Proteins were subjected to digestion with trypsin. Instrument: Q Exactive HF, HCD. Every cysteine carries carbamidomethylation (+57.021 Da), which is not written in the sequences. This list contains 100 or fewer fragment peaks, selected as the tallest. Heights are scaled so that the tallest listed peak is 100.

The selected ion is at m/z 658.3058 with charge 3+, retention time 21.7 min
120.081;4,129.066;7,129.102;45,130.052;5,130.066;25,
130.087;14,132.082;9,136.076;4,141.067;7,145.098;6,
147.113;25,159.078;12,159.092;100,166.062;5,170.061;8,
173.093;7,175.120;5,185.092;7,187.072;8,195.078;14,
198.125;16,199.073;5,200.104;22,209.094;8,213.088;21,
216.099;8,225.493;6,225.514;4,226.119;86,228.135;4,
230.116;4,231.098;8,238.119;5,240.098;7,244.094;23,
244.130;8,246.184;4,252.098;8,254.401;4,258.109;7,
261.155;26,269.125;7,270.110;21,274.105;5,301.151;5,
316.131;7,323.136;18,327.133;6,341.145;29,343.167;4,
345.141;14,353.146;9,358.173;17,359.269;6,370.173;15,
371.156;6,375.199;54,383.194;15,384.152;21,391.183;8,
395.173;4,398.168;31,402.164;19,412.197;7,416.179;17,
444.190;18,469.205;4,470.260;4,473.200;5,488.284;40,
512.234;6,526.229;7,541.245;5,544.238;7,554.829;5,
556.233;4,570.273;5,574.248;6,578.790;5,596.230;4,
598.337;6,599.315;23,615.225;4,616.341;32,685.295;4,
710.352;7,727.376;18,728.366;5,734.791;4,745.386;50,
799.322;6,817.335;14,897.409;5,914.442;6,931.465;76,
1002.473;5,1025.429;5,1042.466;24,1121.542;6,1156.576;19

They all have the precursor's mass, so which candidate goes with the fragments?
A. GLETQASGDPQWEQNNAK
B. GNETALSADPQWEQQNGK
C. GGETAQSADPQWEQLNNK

It is C, GGETAQSADPQWEQLNNK. In terms of matched b and y ions, the counts are 1 for A, 3 for B and 14 for C.

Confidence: confident
Ion assignments: 159.092 (imm. W), 226.119 (internal PQ), 931.465 (y(7)), 375.199 (y(3)), 745.386 (y(6)), 129.102 (y(1)-H2O), 488.284 (y(4)), 616.341 (y(5)), 398.168 (b(5)-H2O), 341.145 (internal DPQ), 261.155 (y(2)), 147.113 (y(1)), 244.094 (b(3)), 599.315 (y(5)-NH3), 200.104 (internal AQ), 213.088 (internal DP), 402.164 (internal QSAD), 1156.576 (y(9)), 727.376 (y(6)-H2O), 444.190 (internal QWE), 416.179 (b(5)), 358.173 (y(3)-NH3), 198.125 (internal PQ-CO), 130.087 (y(1)-NH3), 345.141 (b(4)), 817.335 (b(9)), 159.078 (internal SA), 244.130 (y(2)-NH3), 216.099 (a(3)), 187.072 (internal GE), 231.098 (internal ET), 173.093 (internal TA), 240.098 (internal EQ-H2O), 185.092 (internal DP-CO), 258.109 (internal EQ), 141.067 (internal SA-H2O), 544.238 (b(6)), 316.131 (internal WE), 526.229 (b(6)-H2O), 412.197 (internal PQW), 327.133 (b(4)-H2O), 145.098 (internal TA-CO), 914.442 (y(7)-NH3), 371.156 (internal SADP), 799.322 (b(9)-H2O), 301.151 (internal TAQ), 728.366 (y(6)-NH3), 541.245 (internal PQWE), 570.273 (y(9)-NH3++), 578.790 (y(9)++), 274.105 (internal SAD), 230.116 (internal EQ-CO), 228.135 (internal LN)